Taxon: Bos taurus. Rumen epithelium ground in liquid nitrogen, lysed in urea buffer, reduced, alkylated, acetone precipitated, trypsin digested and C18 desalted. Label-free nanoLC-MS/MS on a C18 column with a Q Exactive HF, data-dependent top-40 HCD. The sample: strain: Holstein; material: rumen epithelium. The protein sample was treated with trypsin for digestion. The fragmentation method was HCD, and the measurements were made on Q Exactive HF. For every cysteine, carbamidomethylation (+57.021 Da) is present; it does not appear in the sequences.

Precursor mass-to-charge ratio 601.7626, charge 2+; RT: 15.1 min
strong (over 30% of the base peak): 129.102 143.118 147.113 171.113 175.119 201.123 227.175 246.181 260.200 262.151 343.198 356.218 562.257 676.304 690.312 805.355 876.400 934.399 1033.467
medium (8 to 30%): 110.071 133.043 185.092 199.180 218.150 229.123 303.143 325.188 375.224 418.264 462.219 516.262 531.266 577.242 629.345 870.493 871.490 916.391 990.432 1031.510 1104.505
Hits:
#1 DPGGWQGGADSR	0.99
Calculated mass: 1201.5112 Da
Precursor error: -0.5 ppm
Share of listed intensity explained: 18%
Precursor neutral mass: 1201.511 Da
Stretches of unproven order: D1-P2, G7-D10
Identified fragments: y2 at 262.15, y6 at 562.26, y8 at 876.40, y1 at 175.12, y7 at 690.31, y10 at 990.43, y9-NH3 at 916.39, a2 at 185.09
Likely also present: VAVEEVDEEGK (2+, m/z 602.29): y1 at 147.11, b2 at 171.11, y4 at 462.22, y5 at 577.24, y7 at 805.36, y8 at 934.40, y9 at 1033.47, y10 at 1104.51